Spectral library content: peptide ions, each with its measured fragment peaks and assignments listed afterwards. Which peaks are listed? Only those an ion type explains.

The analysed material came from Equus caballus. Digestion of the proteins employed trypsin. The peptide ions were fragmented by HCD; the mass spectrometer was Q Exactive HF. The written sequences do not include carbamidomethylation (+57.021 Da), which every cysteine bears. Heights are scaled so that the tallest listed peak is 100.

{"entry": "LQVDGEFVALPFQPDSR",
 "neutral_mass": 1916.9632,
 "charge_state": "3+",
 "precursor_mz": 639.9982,
 "peaks": [[175.121, 4, "y1+"], [183.150, 9, "internal LP-CO"], [211.145, 3, "internal LP"], [217.135, 11, "internal PF-CO"], [242.151, 9, "b2+"], [245.130, 8, "internal PF"], [262.152, 33, "y2+"], [302.101, 4, "internal DGE"], [334.141, 3, "internal GEF"], [373.188, 10, "internal PFQ"], [423.712, 13, "y7++"], [449.170, 4, "internal DGEF"], [457.208, 6, "y4-NH3+"], [474.233, 19, "y4+"], [585.267, 5, "y5-NH3+"], [602.293, 10, "y5+"], [642.313, 9, "b6+"], [749.362, 14, "y6+"], [761.385, 2, "a7+"], [771.375, 3, "b7-H2O+"], [772.361, 3, "b7-NH3+"], [789.381, 18, "b7+"], [829.383, 4, "y7-NH3+"], [846.414, 100, "y7+"], [888.447, 5, "b8+"], [959.495, 13, "b9+"], [1030.539, 10, "y9+"]]}
Estimated confidence: high

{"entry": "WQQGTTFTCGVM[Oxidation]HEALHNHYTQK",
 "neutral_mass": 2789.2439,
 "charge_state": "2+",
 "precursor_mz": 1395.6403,
 "peaks": [[315.146, 6, "b2+"], [376.221, 5, "y3+"], [539.286, 10, "y4+"], [676.343, 12, "y5+"], [790.386, 8, "y6+"], [927.445, 9, "y7+"], [1111.576, 7, "y9+"], [1174.533, 5, "y20++"], [1230.048, 6, "y21-NH3++"], [1238.581, 4, "y21++"], [1240.608, 5, "y10+"], [1322.588, 4, "b22++"], [1363.630, 48, "prec-CH4SO++"], [1364.127, 100, "prec-CH4SO++ 13C"], [1377.656, 8, "y11+"], [1386.626, 10, "prec-H2O++"], [1387.120, 30, "prec-NH3++"], [1460.711, 5, "y12-CH4SO+"], [1679.706, 4, "b14+"], [1941.872, 4, "y16+"]]}
Estimated confidence: high

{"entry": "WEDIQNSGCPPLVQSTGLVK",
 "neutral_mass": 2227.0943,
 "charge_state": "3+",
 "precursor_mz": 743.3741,
 "peaks": [[159.092, 13, "imm W"], [183.150, 6, "internal PL-CO"], [202.083, 5, "internal NS"], [211.145, 6, "internal PL"], [246.183, 8, "y2+"], [308.199, 8, "internal PPL"], [316.131, 7, "b2+"], [407.266, 6, "internal PPLV"], [431.158, 12, "b3+"], [521.322, 16, "y10++"], [544.243, 6, "b4+"], [569.848, 100, "y11++"], [604.370, 15, "y6+"], [672.299, 9, "b5+"], [715.405, 8, "y7-NH3+"], [732.427, 20, "y7+"], [786.342, 5, "b6+"], [831.497, 32, "y8+"], [944.586, 10, "y9+"], [1073.400, 7, "b9-NH3+"], [1090.429, 11, "b9+"], [1138.690, 51, "y11+"]]}
Estimated confidence: high